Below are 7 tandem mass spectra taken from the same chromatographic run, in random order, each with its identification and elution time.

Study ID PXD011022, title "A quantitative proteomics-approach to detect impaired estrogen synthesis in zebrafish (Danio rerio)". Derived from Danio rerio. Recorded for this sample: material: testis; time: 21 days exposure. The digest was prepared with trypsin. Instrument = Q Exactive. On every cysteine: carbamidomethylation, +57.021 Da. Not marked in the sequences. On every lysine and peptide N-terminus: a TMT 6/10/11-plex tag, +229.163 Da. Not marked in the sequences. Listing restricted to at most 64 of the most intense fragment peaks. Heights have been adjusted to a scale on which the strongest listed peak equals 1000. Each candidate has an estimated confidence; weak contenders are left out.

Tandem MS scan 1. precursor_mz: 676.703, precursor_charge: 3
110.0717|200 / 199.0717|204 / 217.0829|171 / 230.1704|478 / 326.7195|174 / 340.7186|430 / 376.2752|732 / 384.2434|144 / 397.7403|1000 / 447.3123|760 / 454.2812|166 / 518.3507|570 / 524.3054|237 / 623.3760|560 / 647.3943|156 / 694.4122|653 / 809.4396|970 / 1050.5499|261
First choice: FFVADTASEALEAAK
Confidence: 99%
Fragment matches:
ion	m/z
DT-H2O internal	199.0717
DT internal	217.0829
cleaved tag	230.1704
y1	376.2752
y2	447.3123
y3	518.3507
b2	524.3054
b3	623.3760
y4	647.3943
b4	694.4122
b5	809.4396
b8-H2O	1050.5499
RT: 90.1 min

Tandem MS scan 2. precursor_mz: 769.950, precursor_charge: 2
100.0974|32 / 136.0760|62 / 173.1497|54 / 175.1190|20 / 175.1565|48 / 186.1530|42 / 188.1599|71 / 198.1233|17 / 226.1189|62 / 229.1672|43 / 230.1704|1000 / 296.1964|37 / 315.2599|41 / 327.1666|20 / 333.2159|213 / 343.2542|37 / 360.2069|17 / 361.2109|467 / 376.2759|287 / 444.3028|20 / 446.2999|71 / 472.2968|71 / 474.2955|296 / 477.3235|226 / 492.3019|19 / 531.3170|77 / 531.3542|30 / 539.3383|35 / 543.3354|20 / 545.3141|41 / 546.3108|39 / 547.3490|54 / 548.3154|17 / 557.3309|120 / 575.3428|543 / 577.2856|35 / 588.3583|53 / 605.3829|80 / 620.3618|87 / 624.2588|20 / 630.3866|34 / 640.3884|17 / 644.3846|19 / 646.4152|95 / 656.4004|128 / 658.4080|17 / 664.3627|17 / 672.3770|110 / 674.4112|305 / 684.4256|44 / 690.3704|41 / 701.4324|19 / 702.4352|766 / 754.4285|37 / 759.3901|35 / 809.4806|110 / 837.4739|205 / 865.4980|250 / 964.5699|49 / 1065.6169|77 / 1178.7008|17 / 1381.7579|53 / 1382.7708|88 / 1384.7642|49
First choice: MLTVYPQTK
Confidence: 99%
Fragment matches:
ion	m/z
immonium Y	136.0760
PQ-CO internal	198.1233
PQ internal	226.1189
cleaved tag	230.1704
PQT internal	327.1666
a1	333.2159
b1	361.2109
y1	376.2759
a2	446.2999
b2	474.2955
y2	477.3235
a3	547.3490
b3-H2O	557.3309
b3	575.3428
y3-NH3	588.3583
y3	605.3829
a4	646.4152
b4-H2O	656.4004
b4	674.4112
y4-H2O	684.4256
y4	702.4352
a5	809.4806
b5	837.4739
y5	865.4980
y6	964.5699
y7	1065.6169
y8	1178.7008
RT: 36.7 min

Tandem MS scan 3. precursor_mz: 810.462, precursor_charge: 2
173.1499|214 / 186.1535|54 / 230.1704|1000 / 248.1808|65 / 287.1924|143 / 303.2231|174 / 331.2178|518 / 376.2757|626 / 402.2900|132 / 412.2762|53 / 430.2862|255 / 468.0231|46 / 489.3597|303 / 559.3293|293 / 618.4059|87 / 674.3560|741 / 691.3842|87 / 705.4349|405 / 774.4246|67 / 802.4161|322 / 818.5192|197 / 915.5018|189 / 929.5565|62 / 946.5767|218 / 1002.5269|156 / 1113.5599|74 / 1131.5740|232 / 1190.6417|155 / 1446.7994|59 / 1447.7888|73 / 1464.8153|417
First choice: TVEDQLSEIK
Confidence: 99%
Fragment matches:
ion	m/z
cleaved tag	230.1704
a1	303.2231
b1	331.2178
y1	376.2757
a2	402.2900
b2-H2O	412.2762
b2	430.2862
y2	489.3597
b3	559.3293
y3	618.4059
b4	674.3560
y4	705.4349
a5	774.4246
b5	802.4161
y5	818.5192
b6	915.5018
y6-NH3	929.5565
y6	946.5767
b7	1002.5269
b8-H2O	1113.5599
b8	1131.5740
y8	1190.6417
RT: 36.5 min

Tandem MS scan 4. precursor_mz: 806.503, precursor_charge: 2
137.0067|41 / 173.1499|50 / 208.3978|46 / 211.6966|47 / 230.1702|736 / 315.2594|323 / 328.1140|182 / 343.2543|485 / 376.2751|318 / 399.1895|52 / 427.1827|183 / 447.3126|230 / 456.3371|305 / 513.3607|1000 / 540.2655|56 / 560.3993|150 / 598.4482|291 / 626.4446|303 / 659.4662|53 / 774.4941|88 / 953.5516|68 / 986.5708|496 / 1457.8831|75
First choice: LIGIPDDVIAK
Confidence: 99%
Fragment matches:
ion	m/z
cleaved tag	230.1702
a1	315.2594
PDD internal	328.1140
b1	343.2543
y1	376.2751
PDDV internal	427.1827
y2	447.3126
b2	456.3371
b3	513.3607
PDDVI internal	540.2655
y3	560.3993
a4	598.4482
b4	626.4446
y4	659.4662
y5	774.4941
b7	953.5516
y7	986.5708
RT: 76.8 min

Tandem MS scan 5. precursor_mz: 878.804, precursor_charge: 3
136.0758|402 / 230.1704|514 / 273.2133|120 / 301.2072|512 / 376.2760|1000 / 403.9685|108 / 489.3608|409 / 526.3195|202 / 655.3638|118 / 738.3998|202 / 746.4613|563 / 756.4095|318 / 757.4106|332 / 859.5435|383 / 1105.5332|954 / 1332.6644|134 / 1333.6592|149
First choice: APQETYADIGGLDSQIQEIK
Confidence: 99%
Fragment matches:
ion	m/z
immonium Y	136.0758
cleaved tag	230.1704
a1	273.2133
b1	301.2072
y1	376.2760
y2	489.3608
b3	526.3195
b4	655.3638
b5-H2O	738.3998
y4	746.4613
b5	756.4095
y5	859.5435
b8	1105.5332
b11	1332.6644
b11 iso1	1333.6592
RT: 68.5 min

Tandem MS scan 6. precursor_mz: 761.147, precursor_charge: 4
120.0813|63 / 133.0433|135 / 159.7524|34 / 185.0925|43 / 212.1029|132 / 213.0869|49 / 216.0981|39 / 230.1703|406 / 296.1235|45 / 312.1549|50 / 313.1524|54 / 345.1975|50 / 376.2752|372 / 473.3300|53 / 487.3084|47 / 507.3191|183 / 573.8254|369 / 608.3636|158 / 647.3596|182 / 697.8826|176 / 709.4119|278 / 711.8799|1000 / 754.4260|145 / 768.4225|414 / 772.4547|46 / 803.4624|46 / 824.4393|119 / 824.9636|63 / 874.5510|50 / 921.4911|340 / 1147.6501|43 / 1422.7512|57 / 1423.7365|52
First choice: DLKSEDFELICPNTPDTTMK
Confidence: 99%
Fragment matches:
ion	m/z
immonium F	120.0813
immonium C(cam)	133.0433
PD-CO internal	185.0925
PN internal	212.1029
PD internal	213.0869
NT internal	216.0981
cleaved tag	230.1703
PNT internal	313.1524
b1	345.1975
y1	376.2752
y2	507.3191
b6 2+	573.8254
y3	608.3636
b7 2+	647.3596
y4	709.4119
b8 2+	711.8799
b9 2+	768.4225
y5	824.4393
b10 2+	824.9636
y6	921.4911
b8	1422.7512
RT: 60.4 min

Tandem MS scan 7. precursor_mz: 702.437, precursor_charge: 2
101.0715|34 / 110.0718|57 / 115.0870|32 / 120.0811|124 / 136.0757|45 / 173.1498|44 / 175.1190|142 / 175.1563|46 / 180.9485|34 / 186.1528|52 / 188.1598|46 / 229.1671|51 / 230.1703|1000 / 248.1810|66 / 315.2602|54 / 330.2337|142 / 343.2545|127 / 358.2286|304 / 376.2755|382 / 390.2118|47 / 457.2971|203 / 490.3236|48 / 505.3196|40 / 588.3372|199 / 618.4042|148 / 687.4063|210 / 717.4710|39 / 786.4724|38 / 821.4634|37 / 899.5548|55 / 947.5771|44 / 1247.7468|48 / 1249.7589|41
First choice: QVMVVLEK
Confidence: 99%
Fragment matches:
ion	m/z
immonium Q	101.0715
cleaved tag	230.1703
a1	330.2337
b1	358.2286
y1	376.2755
b2	457.2971
y2	505.3196
b3	588.3372
y3	618.4042
b4	687.4063
y4	717.4710
b5	786.4724
b6	899.5548
y6	947.5771
RT: 45.5 min